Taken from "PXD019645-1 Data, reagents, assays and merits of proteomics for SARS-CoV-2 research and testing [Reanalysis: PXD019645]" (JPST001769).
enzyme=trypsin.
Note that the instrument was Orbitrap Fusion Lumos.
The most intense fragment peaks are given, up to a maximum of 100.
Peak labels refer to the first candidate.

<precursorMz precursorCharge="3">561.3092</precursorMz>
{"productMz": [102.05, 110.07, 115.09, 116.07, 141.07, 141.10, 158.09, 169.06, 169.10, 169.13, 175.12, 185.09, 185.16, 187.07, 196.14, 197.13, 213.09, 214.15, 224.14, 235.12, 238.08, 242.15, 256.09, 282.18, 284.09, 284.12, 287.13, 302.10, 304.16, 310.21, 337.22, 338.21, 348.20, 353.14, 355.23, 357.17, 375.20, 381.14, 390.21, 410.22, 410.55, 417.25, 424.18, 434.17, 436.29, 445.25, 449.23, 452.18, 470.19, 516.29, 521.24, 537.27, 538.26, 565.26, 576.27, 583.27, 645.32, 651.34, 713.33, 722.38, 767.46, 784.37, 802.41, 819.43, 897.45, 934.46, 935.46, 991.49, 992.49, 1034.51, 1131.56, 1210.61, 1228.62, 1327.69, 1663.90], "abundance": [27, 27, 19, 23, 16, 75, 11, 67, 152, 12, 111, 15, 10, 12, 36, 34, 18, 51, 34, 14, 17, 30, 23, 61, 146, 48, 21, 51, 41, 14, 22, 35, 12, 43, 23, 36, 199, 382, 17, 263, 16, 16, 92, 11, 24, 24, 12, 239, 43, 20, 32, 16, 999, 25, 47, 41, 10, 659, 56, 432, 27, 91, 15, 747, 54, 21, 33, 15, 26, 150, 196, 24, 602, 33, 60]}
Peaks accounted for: y1 = 175.12 | y4 = 390.21 | y6 = 576.27 | y7 = 713.33 | y7(2+) = 357.17 | y8 = 784.37 | y9 = 897.45 | y9(2+) = 449.23 | y10 = 1034.51 | y11 = 1131.56 | y12 = 1228.62 | y13 = 1327.69 | b2 = 242.15 | b3 = 355.23 | y1-NH3 = 158.09 | y12-H2O = 1210.61 | b2-H2O = 224.14 | b3-H2O = 337.22 | b3-NH3 = 338.21 | b4-H2O = 436.29 | b7-H2O = 767.46 | a2 = 214.15 | int. IVP = 310.21 | int. PHL = 348.20 | Imm-E = 102.05 | Imm-H = 110.07
Proposed sequence: QLIVPPHLAHGESGAR (confidence 99%)
Mods: none | Chemical formula: C74H120N24O21 | Precursor mass error: -0.1 ppm